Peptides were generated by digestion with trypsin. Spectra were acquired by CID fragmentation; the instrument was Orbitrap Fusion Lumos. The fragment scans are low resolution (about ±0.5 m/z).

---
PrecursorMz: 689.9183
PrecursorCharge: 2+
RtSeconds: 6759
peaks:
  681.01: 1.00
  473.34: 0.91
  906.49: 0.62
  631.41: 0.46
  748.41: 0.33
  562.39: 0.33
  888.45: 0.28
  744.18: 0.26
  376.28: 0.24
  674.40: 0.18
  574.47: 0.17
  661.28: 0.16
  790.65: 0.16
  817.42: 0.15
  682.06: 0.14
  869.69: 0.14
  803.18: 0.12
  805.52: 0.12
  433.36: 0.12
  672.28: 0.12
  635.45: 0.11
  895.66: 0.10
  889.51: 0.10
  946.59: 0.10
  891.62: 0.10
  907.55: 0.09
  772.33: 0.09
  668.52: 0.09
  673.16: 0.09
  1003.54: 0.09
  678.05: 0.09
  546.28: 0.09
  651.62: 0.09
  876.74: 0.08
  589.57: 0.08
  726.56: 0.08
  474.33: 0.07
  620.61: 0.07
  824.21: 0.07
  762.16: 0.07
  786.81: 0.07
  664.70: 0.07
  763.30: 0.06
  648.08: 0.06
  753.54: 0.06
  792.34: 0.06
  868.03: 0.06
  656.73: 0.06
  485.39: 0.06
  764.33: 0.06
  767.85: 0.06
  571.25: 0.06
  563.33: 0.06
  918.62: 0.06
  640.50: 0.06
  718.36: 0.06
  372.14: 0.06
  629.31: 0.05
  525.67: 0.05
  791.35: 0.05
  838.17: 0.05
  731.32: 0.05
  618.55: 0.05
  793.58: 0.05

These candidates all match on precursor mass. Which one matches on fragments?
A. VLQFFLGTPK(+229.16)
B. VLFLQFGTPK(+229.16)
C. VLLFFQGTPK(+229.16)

The answer is A. For the b and y ions, the match counts are 12 for A, 9 for B and 10 for C.

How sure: 99%
Matched peaks:
- 376.28: y1
- 473.34: y2
- 574.47: y3
- 631.41: y4
- 891.62: y6
- 640.50: y9(2+)
- 635.45: b5
- 748.41: b6
- 805.52: b7
- 906.49: b8
- 1003.54: b9
- 888.45: b8-18
- 681.01: parent-18(2+)
- 474.33: y2 isotope
- 907.55: b8 isotope